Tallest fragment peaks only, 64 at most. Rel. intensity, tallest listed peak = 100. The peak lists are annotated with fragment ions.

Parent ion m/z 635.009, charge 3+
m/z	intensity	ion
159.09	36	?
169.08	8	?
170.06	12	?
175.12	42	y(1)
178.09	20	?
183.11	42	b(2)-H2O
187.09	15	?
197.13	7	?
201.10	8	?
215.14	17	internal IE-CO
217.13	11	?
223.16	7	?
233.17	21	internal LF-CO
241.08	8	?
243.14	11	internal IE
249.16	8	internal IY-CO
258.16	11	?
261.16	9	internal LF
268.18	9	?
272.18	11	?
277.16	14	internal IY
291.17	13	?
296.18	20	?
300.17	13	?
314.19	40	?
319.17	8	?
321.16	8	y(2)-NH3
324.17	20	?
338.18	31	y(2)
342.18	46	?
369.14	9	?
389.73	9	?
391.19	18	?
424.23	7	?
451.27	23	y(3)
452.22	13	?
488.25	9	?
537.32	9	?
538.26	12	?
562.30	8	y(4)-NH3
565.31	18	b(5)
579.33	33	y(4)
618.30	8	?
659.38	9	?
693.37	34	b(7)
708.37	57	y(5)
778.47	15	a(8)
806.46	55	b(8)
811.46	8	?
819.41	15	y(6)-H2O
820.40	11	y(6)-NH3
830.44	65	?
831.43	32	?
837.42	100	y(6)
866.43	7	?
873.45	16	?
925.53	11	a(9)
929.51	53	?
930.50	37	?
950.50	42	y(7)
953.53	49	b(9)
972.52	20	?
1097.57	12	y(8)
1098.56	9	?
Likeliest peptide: LSNHLAGLFIEEQIYR (prob. 0.99)
Calculated mass: 1901.9999 Da; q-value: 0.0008

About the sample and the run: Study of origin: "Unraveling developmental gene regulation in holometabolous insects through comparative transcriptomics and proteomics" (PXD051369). The sample derives from Bombyx mori. The digestion used trypsin. Peptides were fragmented with HCD and the spectra were recorded on Orbitrap Exploris 480.